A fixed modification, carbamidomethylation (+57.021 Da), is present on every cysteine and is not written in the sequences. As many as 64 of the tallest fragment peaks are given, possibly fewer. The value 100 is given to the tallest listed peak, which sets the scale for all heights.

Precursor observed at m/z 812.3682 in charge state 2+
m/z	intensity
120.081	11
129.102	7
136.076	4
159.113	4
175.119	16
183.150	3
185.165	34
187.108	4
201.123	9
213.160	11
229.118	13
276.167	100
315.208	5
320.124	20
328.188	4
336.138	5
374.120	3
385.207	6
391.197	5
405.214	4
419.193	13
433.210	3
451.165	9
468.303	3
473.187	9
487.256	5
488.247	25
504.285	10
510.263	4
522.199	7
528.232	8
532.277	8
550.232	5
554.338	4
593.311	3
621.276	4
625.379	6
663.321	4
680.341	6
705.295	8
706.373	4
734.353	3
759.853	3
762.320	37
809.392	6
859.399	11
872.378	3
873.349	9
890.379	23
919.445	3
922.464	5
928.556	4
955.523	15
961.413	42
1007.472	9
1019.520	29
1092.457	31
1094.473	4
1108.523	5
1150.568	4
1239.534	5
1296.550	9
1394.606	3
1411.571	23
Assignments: 175.12 = y1 +R; 276.17 = y2 +T; 391.20 = y3 +N[Deamidated]; 488.25 = y4 +P; 705.30 = y6 +GC; 762.32 = y7 +G; 890.38 = y8 +Q; 961.41 = y9 +A; 1092.46 = y10 +M; 1239.53 = y11 +F; 1296.55 = y12 +G; 1411.57 = y13 +D; 213.16 = b2 +VI; 328.19 = b3 +D; 385.21 = b4 +G; 532.28 = b5 +F; 663.32 = b6 +M; 734.35 = b7 +A; 919.45 = b9 +QG; 872.38 = y8-H2O; 873.35 = y8-NH3; 185.17 = a2; 504.29 = a5; 201.12 = int(ID-CO); 229.12 = int(ID); 320.12 = int(DGF); 336.14 = int(GFM); 433.21 = int(IDGF); 451.17 = int(DGFM); 120.08 = imm F
Putative IDs:
1. VIDGFMAQGGCPN[Deamidated]TR (0.99)
Chemical formula: C67H106N20O23S2
Mass error: +2.3 ppm
Backbone bonds with an ion: 12 of 14
Order not fixed by the main ion series: V1-I2, G10-C11

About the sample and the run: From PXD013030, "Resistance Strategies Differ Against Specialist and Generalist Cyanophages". The study examines how naturally resistant marine Synechococcus cyanobacteria resist infection by specialist and generalist cyanophages, and whether resistance acts outside the cell (blocking entry) or inside it (arrest during infection). Proteomics was run on cyanobacterial cultures infected with cyanophages, plus an uninfected culture. Recorded for this sample: organism: Synechococcus; treatment: cyanophage infection. Protein digestion was performed with trypsin. Precursors were fragmented using HCD; instrument: Q Exactive.